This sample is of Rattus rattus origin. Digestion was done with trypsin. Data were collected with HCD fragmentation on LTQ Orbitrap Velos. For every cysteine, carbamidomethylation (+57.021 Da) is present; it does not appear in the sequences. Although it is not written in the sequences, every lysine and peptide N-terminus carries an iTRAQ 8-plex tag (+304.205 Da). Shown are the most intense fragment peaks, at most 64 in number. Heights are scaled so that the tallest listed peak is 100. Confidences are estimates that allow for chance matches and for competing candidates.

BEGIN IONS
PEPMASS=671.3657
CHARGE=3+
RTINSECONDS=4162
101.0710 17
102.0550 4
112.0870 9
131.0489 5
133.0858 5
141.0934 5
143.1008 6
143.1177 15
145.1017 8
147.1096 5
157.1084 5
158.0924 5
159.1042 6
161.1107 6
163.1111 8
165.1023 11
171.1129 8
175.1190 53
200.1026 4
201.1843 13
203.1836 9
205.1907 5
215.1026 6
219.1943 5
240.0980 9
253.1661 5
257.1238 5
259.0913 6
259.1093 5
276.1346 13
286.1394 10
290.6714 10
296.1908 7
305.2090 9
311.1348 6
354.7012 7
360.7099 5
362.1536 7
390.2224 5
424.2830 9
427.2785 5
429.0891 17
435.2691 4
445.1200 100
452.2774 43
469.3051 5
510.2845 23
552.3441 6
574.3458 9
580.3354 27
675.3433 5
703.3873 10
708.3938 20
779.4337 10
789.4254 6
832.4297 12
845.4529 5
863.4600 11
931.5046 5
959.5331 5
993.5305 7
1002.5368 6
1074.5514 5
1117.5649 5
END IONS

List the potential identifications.
FQQAVDAVEEFLRR
How sure: almost certain, 99%
Lower-ranked matches: none close

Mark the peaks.
immonium Q: 101.0710
immonium E: 102.0550
immonium R-NH3: 112.0870
y1-H2O: 157.1084
y1-NH3: 158.0924
y1: 175.1190
AVD internal: 286.1394
y4++: 296.1908
intact tag: 305.2090
y5++: 360.7099
a1: 424.2830
y3-NH3: 427.2785
b1: 452.2774
y8++: 510.2845
a2: 552.3441
y4-NH3: 574.3458
b2: 580.3354
y5-NH3: 703.3873
b3: 708.3938
b4: 779.4337
y6-NH3: 832.4297
y7-NH3: 931.5046
b6: 993.5305
y8-NH3: 1002.5368
y9-NH3: 1117.5649

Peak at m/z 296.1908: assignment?
m/z: 296.1908 | Ion: y4++ | Description: the last 4 residues (FLRR), charge 2+

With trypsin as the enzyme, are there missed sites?
Yes: after R13 (1 in all).

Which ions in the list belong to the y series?
y1, y4, y5 and y8.

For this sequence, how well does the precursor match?
Taking 671.3671 as the calculated m/z, the error equals -2.0 ppm.